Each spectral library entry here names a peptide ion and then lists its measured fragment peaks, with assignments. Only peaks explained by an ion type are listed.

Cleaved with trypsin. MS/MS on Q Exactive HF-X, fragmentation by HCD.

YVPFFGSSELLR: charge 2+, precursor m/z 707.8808
120.082 15 immonium F
136.077 36 immonium Y
175.121 9 y1
235.147 54 a2
245.131 64 b2-H2O
263.142 13 b2
392.201 12 int. PFF
576.813 65 y10^2
617.369 6 y5
704.402 10 y6
761.424 51 y7
908.494 100 y8
1055.563 31 y9
1152.619 52 y10
Probability: 0.99

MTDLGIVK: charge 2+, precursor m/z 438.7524
104.055 100 immonium M
129.104 11 y1-H2O
130.088 9 y1-NH3
147.115 18 y1
205.103 37 a2
217.084 4 int. TD
228.173 3 y2-H2O
233.098 15 b2
246.184 33 y2
284.201 5 int. LGI
286.143 17 int. DLG
348.128 6 b3
359.270 4 y3
387.192 15 int. TDLG
399.229 13 int. DLGI
416.292 20 y4
529.377 34 y5
644.405 60 y6
727.445 5 y7-H2O
745.455 78 y7
Probability: 0.99

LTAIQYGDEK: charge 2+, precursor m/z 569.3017
129.104 21 y1-H2O
187.147 69 a2
197.131 61 b2-H2O
215.142 45 b2
268.169 66 b3-H2O
276.159 27 y2
286.180 15 b3
448.210 33 y4
611.275 59 y5
721.325 17 y6-H2O
722.309 38 y6-NH3
739.335 52 y6
852.419 40 y7
923.458 100 y8
1024.508 39 y9
Probability: 0.99

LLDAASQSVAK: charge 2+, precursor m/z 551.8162
101.109 5 immonium K
129.104 100 y1-H2O
130.088 6 y1-NH3
147.115 12 y1
199.183 37 a2
200.142 3 y2-H2O
218.153 4 y2
227.178 11 b2
342.207 7 b3
619.350 8 y6
690.385 9 y7
761.426 9 y8
876.453 33 y9
989.537 4 y10
Probability: 0.99